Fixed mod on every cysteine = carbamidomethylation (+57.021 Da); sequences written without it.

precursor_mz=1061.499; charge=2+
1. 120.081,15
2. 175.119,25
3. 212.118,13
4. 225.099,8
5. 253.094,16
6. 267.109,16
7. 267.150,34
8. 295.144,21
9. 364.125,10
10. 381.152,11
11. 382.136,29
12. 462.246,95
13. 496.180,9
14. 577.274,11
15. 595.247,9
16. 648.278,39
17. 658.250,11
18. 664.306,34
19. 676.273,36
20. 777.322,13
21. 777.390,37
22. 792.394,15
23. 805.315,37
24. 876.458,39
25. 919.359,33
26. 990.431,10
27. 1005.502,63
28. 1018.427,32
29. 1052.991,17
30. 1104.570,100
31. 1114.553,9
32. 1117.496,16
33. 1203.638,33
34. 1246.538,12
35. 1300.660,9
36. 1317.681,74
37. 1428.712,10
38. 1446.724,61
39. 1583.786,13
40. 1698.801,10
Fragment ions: [(175.119, "y1"), (462.246, "y3"), (577.274, "y4"), (664.306, "y5"), (777.390, "y6"), (876.458, "y7"), (1005.502, "y8"), (1104.570, "y9"), (1203.638, "y10"), (1317.681, "y11"), (1446.724, "y12"), (1583.786, "y13"), (792.394, "y13²⁺"), (1698.801, "y14"), (295.144, "b2"), (676.273, "b5"), (805.315, "b6"), (919.359, "b7"), (1018.427, "b8"), (1117.496, "b9"), (1246.538, "b10"), (1300.660, "y11-NH3"), (1428.712, "y12-H2O"), (267.150, "a2"), (648.278, "a5"), (777.322, "a6"), (990.431, "a8"), (1052.991, "prec-NH3²⁺"), (225.099, "internal DH-CO"), (253.094, "internal DH"), (267.109, "internal HE"), (364.125, "internal EDH-H2O"), (381.152, "internal HEN"), (382.136, "internal EDH"), (496.180, "internal DHEN"), (120.081, "F immonium")]
Best match: FFEDHENVVEVLSDWTR
Probability: 99%
Modified residues: none; Formula: C96H136N24O31; Calculated mass: 2120.9803 Da; Backbone bonds with an ion: 14 of 16; Species: Homo sapiens

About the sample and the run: The sample is from Homo sapiens. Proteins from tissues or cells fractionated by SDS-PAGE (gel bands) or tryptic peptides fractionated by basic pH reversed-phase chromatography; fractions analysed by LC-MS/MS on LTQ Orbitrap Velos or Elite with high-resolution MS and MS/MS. Sample conditions: clinical group: histologically normal; time: adult; material: monocytes; extract: basic reversed-phase peptide fractionation; method: basic reversed-phase fractionation, LTQ Orbitrap Elite; fraction: 22. Proteins were subjected to digestion with trypsin. Fragmentation technique: HCD.